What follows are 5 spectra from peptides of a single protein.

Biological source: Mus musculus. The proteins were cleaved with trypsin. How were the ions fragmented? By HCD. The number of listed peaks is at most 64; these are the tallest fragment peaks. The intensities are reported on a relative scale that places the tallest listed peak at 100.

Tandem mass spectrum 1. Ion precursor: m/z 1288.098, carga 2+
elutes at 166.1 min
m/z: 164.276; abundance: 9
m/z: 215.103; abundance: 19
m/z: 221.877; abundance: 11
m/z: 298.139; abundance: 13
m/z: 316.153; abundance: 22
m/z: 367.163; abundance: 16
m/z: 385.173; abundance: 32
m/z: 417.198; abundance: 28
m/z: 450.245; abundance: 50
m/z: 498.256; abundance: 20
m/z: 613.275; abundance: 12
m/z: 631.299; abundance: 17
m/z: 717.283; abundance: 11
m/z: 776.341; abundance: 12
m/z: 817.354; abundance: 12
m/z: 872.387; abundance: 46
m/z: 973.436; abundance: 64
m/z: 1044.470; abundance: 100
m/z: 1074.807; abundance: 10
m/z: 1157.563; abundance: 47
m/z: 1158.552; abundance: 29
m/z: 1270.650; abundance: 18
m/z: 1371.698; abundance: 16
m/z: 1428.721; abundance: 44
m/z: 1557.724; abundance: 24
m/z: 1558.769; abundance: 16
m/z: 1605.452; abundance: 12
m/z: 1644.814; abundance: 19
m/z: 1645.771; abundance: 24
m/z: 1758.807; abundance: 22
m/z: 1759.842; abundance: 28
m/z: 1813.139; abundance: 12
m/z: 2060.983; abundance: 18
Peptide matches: {"DVTSLDWNSEGTLLATGSYDGFAR": "firm, 99%"}
Peak labels: 215.10 b2, 298.14 b3-H2O, 316.15 b3, 385.17 b4-H2O, 417.20 internal TSLD, 450.25 y4, 498.26 b5-H2O, 613.28 b6-H2O, 631.30 b6, 872.39 y8, 973.44 y9, 1044.47 y10, 1157.56 y11, 1270.65 y12, 1371.70 y13, 1428.72 y14, 1557.72 y15, 1644.81 y16, 1758.81 y17

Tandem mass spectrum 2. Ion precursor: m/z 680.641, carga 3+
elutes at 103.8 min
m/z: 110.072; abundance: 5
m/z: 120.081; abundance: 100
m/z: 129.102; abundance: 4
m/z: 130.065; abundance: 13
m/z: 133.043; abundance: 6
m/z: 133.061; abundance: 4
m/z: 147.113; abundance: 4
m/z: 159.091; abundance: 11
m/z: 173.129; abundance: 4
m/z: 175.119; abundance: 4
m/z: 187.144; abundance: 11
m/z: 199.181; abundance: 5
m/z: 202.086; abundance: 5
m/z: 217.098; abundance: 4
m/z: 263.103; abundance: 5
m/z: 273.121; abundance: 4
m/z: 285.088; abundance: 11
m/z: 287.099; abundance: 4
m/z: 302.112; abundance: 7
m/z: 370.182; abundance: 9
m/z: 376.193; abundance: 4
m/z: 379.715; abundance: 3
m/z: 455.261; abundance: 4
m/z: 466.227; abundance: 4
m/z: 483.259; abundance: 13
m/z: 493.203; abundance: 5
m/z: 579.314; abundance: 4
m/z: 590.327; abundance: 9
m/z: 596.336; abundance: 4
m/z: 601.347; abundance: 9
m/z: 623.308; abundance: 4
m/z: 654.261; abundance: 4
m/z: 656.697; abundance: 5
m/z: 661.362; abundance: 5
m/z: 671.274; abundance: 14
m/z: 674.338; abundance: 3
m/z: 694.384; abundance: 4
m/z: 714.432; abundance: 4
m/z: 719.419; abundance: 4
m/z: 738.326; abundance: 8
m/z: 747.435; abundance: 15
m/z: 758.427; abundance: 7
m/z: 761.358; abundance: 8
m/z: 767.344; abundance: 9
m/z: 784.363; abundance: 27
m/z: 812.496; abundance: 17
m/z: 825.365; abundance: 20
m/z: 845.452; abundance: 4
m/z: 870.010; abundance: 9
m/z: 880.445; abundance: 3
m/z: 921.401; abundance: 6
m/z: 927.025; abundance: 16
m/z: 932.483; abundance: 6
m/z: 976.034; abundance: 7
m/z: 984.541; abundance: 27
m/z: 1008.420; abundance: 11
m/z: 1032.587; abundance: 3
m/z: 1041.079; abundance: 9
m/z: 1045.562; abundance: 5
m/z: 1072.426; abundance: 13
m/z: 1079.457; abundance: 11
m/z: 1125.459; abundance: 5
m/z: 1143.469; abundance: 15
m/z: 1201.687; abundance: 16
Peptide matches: {"WDPTGNLLASC(cam)SDDM(ox)TLK": "firm, 99%"}
Peak labels: 129.10 y1-H2O, 133.04 imm. C(cam), 147.11 y1, 159.09 imm. W, 273.12 internal TGN, 302.11 b2, 483.26 internal PTGNL, 493.20 y8 2+, 596.34 internal PTGNLL, 623.31 y5, 654.26 b6-NH3, 671.27 b6, 674.34 y6-CH4SO, 738.33 y6, 767.34 b7-NH3, 784.36 b7, 825.37 y7, 921.40 y8-CH4SO, 1072.43 y9, 1125.46 y10-H2O, 1143.47 y10

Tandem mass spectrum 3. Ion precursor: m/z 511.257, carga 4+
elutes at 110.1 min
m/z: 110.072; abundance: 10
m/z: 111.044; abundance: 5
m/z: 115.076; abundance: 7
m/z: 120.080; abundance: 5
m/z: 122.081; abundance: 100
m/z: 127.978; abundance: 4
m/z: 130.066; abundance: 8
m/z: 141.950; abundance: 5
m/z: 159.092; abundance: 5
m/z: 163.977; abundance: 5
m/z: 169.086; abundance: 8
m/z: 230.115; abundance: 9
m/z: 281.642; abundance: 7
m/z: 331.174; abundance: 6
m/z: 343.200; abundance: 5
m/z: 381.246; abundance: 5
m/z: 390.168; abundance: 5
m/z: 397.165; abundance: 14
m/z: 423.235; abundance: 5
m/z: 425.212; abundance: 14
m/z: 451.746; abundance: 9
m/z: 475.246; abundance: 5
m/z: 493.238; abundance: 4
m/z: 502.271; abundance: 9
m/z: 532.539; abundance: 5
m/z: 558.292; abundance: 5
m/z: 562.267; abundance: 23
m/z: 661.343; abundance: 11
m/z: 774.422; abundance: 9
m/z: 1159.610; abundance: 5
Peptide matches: {"C(cam)VHIWNTQTGALVHSYR": "firm, 99%"}
Peak labels: 110.07 imm. H, 159.09 imm. W, 230.12 internal TGA, 281.64 y4 2+, 331.17 y5 2+, 343.20 internal TGAL, 397.17 b3, 423.24 y7 2+, 425.21 y3, 451.75 y8 2+, 502.27 y9 2+, 562.27 y4, 661.34 y5, 774.42 y6

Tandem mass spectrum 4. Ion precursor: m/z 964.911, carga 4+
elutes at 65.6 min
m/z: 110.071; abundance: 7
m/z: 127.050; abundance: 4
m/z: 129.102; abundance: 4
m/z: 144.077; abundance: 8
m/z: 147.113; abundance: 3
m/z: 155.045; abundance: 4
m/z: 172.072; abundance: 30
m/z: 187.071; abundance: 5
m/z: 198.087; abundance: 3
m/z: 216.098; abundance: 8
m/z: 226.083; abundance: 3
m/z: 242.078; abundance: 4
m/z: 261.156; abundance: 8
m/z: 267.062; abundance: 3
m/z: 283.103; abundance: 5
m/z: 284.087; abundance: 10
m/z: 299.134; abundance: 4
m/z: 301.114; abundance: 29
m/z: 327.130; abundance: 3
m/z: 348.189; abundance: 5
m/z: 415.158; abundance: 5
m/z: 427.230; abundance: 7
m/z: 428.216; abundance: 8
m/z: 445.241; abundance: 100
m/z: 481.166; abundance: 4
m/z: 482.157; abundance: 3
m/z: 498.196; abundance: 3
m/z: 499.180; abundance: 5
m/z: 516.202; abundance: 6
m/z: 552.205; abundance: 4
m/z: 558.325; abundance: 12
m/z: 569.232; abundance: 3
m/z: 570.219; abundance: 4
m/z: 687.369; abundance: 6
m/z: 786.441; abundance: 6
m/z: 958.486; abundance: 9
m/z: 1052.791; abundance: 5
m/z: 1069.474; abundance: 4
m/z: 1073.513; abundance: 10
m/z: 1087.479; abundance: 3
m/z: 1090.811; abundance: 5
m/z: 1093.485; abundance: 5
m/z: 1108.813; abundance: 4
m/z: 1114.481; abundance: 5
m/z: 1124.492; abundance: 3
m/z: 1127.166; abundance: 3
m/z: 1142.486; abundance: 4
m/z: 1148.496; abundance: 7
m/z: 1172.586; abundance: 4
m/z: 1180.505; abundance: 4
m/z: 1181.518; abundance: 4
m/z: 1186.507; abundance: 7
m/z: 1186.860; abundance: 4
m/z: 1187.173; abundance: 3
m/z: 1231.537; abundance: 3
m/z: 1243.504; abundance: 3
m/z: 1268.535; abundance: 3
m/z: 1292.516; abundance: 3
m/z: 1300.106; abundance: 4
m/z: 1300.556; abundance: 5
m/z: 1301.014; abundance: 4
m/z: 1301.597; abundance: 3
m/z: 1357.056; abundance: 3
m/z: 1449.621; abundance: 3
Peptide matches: {"NGENTANGEENGAHTIANNHTDM(ox)M(ox)EVDGDVEIPSNK": "firm, 98%"}
Peak labels: 110.07 imm. H, 129.10 y1-H2O, 144.08 a2, 147.11 y1, 155.05 b2-NH3, 172.07 b2, 187.07 internal GE, 198.09 internal NT-H2O, 216.10 internal NT, 261.16 y2, 283.10 b3-H2O, 284.09 b3-NH3, 299.13 internal PSN, 301.11 b3, 348.19 y3, 415.16 b4, 427.23 y4-H2O, 428.22 y4-NH3, 445.24 y4, 498.20 b5-H2O, 499.18 b5-NH3, 516.20 b5, 558.33 y5, 569.23 b6-H2O, 570.22 b6-NH3, 687.37 y6, 786.44 y7, 958.49 y9, 1052.79 y29 3+, 1073.51 y10, 1090.81 y30 3+, 1114.48 y31 3+, 1172.59 y11, 1231.54 y22 2+

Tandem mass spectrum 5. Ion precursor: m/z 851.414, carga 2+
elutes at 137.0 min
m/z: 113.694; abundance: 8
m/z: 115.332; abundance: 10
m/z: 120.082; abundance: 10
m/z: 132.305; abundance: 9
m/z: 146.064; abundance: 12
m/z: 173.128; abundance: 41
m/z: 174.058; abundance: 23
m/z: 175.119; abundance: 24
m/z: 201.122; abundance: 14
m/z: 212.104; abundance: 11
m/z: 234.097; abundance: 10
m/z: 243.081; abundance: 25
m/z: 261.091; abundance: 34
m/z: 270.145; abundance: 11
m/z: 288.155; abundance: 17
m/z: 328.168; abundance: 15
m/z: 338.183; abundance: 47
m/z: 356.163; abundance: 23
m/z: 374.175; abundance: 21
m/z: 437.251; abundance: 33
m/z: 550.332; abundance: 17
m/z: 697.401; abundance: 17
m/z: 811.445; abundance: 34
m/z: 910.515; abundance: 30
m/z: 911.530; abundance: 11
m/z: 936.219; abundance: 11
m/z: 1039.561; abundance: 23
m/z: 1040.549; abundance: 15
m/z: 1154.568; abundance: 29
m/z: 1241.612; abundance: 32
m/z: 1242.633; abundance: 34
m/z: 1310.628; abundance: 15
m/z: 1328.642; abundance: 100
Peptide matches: {"(ac)-MSISSDEVNFLVYR": "firm, 99%"}
Peak labels: 120.08 imm. F, 146.06 a1, 173.13 internal SI-CO, 174.06 b1, 175.12 y1, 201.12 internal SI, 243.08 b2-H2O, 261.09 b2, 270.15 internal SIS-H2O, 288.16 internal SIS, 338.18 y2, 356.16 b3-H2O, 374.18 b3, 437.25 y3, 550.33 y4, 697.40 y5, 811.45 y6, 910.52 y7, 1039.56 y8, 1154.57 y9, 1241.61 y10, 1310.63 y11-H2O, 1328.64 y11

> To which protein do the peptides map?
F-box-like/WD repeat-containing protein TBL1XR1 (Tbl1xr1, Q8BHJ5).

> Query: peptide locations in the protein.
MSISSDEVNFLVYR (1-14), NGENTANGEENGAHTIANNHTDMMEVDGDVEIPSNK (126-161), DVTSLDWNSEGTLLATGSYDGFAR (227-250), WDPTGNLLASCSDDMTLK (357-374), CVHIWNTQTGALVHSYR (465-481).

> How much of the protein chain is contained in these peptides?
The covered part amounts to 109 of 514 residues (21%).